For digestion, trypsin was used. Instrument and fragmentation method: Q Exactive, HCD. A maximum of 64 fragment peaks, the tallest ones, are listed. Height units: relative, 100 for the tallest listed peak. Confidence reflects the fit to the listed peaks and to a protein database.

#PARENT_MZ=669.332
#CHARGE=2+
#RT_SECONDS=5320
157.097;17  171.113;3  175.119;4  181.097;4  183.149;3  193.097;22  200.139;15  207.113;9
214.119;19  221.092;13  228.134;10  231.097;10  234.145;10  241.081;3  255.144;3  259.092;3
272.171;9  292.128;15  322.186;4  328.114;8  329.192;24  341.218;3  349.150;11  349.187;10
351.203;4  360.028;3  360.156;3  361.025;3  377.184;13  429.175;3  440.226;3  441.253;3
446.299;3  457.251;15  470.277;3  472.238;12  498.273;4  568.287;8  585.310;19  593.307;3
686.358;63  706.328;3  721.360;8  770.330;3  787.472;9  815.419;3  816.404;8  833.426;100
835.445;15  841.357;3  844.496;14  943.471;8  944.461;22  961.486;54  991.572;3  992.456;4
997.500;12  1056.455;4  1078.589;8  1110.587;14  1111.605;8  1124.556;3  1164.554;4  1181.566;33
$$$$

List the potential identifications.
- (+43.01)-LGYQFTQQGPR [very likely, 90%]

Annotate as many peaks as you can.
833.426 = y7; 686.358 = y6; 961.486 = y8; 1181.566 = y10; 329.192 = y3; 944.461 = y8-NH3; 193.097 = internal GY-CO; 585.310 = y5; 214.119 = b2; 157.097 = b1; 457.251 = y4; 292.128 = internal YQ; 221.092 = internal GY; 377.184 = b3; 472.238 = y8-H2O²⁺; 349.150 = internal GYQ; 349.187 = a3; 272.171 = y2; 568.287 = y5-NH3; 816.404 = y7-NH3; 943.471 = y8-H2O; 175.119 = y1; 440.226 = y4-NH3; 255.144 = y2-NH3; 1124.556 = y9; 815.419 = y7-H2O

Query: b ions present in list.
b1, b2 and b3.

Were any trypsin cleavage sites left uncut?
There are none.